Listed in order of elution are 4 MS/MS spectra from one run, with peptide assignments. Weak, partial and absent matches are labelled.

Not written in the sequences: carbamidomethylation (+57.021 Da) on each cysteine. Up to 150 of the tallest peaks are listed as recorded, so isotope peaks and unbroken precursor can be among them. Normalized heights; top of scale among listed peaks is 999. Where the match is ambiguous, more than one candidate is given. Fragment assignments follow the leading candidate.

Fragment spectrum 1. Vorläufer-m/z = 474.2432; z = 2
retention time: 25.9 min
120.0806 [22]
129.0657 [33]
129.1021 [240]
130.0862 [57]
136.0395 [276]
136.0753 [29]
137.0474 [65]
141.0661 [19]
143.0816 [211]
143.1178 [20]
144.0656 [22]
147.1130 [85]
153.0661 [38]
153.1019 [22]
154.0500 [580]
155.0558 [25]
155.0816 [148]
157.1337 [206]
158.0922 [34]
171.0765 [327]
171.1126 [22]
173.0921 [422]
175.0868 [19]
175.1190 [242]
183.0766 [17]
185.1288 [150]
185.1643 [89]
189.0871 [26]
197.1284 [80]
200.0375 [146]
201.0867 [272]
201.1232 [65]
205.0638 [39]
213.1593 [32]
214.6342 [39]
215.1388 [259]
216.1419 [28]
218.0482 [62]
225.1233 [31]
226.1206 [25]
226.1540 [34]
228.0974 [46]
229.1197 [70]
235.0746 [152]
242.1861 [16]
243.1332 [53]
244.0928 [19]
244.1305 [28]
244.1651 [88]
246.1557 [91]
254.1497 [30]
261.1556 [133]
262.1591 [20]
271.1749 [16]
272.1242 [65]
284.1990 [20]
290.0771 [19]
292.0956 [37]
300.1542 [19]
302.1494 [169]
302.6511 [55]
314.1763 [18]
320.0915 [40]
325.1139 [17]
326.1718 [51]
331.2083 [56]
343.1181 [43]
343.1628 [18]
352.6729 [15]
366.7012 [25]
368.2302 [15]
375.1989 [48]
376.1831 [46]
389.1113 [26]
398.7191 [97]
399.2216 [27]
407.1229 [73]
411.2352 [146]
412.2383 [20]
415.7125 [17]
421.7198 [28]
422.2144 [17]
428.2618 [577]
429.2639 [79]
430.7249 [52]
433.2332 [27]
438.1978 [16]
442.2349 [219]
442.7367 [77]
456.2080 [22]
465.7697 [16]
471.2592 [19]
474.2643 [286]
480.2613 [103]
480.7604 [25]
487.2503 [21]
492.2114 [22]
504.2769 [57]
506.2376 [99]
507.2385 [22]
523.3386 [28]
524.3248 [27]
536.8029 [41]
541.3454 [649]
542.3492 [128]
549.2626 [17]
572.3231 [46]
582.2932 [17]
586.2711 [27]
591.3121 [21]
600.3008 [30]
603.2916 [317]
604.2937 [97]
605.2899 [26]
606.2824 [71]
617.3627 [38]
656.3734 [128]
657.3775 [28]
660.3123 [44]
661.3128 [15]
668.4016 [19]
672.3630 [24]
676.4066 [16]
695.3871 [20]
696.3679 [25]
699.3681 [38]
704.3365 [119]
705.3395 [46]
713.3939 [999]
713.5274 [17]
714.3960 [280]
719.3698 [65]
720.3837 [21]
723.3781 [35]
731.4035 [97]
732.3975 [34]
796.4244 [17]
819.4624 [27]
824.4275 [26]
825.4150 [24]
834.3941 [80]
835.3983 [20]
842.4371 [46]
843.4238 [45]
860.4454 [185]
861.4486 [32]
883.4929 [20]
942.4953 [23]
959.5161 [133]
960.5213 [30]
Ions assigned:
175.1190 y1
549.2626 y5
606.2824 y6
719.3698 y7
834.3941 y8
229.1197 b2
158.0922 y1-NH3
201.1232 a2
835.3983 y8 M+1
Best match: IDIGTSGER - 55%
Probable co-eluting peptide: SM[+15.9949]GDLPGVR, charge 2, m/z 474.23; its peaks: b2 235.0746, b3 292.0956, y3 331.2083, b4 407.1229, y4 428.2618, y5 541.3454, y6 656.3734, y7 713.3939

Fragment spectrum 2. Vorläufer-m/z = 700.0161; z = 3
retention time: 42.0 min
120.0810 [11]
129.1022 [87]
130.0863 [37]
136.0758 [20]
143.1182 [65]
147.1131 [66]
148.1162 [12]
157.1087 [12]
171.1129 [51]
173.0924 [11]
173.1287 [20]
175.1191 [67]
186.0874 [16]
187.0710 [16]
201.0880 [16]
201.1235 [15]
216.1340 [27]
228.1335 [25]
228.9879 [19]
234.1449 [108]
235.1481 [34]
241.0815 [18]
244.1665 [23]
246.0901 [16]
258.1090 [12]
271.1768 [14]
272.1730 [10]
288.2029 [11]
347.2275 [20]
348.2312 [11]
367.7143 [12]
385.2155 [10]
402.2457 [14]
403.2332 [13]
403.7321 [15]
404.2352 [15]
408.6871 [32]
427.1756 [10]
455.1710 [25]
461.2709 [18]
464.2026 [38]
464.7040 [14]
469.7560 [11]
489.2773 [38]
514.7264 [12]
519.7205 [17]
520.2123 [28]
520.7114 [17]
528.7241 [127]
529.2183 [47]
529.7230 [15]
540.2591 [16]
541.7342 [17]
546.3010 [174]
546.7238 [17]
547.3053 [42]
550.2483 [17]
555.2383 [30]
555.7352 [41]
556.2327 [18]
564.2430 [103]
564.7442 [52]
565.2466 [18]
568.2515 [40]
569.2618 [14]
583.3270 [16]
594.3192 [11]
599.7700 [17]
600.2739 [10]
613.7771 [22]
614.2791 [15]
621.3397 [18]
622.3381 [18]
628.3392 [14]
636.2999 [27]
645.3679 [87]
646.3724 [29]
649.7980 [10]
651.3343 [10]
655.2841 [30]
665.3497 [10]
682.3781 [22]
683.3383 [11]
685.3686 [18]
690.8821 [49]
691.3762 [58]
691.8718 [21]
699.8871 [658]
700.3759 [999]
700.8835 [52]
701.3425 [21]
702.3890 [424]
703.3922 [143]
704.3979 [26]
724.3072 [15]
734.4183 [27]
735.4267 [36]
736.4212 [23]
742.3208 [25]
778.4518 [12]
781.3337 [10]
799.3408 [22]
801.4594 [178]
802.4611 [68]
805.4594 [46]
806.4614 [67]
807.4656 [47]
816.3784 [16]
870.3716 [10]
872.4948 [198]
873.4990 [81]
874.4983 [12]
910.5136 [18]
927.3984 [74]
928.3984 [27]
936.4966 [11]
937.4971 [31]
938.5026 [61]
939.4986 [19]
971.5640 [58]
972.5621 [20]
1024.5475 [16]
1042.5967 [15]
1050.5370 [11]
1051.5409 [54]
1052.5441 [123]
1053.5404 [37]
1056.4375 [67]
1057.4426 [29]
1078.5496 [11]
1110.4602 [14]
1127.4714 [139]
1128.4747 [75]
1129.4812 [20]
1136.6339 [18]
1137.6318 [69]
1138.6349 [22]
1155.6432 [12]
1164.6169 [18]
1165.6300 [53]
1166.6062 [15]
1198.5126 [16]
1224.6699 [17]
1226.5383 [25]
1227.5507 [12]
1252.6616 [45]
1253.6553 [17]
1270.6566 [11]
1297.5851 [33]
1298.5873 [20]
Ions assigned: no ion series assigned
Best match: no peptide assigned

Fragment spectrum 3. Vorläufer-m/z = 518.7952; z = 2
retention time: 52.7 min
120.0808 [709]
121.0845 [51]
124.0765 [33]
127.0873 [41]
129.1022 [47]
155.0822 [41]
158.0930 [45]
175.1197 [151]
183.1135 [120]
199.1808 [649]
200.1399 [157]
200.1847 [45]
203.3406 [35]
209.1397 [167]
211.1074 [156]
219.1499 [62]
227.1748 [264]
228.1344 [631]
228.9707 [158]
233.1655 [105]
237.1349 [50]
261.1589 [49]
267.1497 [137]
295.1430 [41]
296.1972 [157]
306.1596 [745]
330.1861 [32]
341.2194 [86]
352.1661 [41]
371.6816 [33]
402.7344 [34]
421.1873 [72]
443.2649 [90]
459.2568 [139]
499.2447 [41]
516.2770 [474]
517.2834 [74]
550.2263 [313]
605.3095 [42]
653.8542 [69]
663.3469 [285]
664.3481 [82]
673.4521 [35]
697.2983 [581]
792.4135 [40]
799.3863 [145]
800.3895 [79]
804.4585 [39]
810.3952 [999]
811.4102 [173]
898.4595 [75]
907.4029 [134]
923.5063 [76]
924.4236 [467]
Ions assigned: no ion series assigned
Best match: unidentified
Seems to contain ions of: INLFEDMR, charge 2, m/z 519.26; its peaks: y1 175.1197, b2 228.1344, y2 306.1596, b3 341.2194, y3 421.1873, y4 550.2263, y5 697.2983, y7 924.4236

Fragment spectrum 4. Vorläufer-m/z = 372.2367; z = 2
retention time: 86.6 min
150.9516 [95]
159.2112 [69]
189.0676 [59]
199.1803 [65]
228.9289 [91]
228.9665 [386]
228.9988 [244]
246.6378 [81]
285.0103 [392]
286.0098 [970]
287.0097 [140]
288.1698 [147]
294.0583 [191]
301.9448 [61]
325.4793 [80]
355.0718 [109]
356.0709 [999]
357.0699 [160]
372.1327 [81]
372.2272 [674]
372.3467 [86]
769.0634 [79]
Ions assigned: no ion series assigned
Best match: unassigned

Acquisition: Cleavage enzyme: trypsin. Fragmentation: HCD; instrument: Orbitrap Exploris 480.